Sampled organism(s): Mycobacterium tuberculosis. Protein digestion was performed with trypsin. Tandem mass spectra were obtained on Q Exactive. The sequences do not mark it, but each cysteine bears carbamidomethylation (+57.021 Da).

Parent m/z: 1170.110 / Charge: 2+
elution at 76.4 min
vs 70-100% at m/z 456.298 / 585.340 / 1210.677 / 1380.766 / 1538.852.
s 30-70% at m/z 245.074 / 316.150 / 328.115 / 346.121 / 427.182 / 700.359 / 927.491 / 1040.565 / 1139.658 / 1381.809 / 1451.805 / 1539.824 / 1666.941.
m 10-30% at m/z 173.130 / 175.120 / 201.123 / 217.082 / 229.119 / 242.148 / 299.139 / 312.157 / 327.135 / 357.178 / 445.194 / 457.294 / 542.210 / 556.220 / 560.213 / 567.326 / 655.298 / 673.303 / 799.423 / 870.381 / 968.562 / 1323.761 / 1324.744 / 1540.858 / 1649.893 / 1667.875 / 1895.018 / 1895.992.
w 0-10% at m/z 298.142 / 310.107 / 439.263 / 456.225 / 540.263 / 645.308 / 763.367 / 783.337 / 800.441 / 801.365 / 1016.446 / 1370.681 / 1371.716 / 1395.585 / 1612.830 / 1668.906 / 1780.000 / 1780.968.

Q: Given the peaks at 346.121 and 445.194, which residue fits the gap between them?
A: The gap comes to 99.073. The residue that fits is valine (V), residue mass 99.068.

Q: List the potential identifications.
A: DETVDLQSAGIAVIQVDEPALR (0.99)

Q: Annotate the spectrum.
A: int(TV-CO) (173.130), y1 (175.120), int(TV) (201.123), a2 (217.082), int(DL) (229.119), int(LQ) (242.148), b2 (245.074), int(EPA) (298.142), int(TVD) (316.150), b3-H2O (328.115), b3 (346.121), int(DLQ) (357.178), b4-H2O (427.182), y4-NH3 (439.263), b4 (445.194), y4 (456.298), b5-H2O (542.210), b5 (560.213), y5-H2O (567.326), y5 (585.340), a6 (645.308), b6-H2O (655.298), b6 (673.303), y6 (700.359), b7-H2O (783.337), y7 (799.423), b7 (801.365), b8-H2O (870.381), y8 (927.491), b10 (1016.446), y9 (1040.565), y10 (1139.658), y11 (1210.677), y12 (1323.761), y13 (1380.766), y14 (1451.805), y15 (1538.852), y16-NH3 (1649.893), y16 (1666.941), y17 (1780.000), y18 (1895.018)

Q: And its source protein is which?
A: 5-methyltetrahydropteroyltriglutamate--homocysteine methyltransferase (metE, P9WK07), residues 589 to 610.

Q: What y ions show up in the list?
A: y1, y4, y5, y6, y7, y8, y9, y10, y11, y12, y13, y14, y15, y16, y17 and y18.

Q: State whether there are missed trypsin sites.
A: It has none.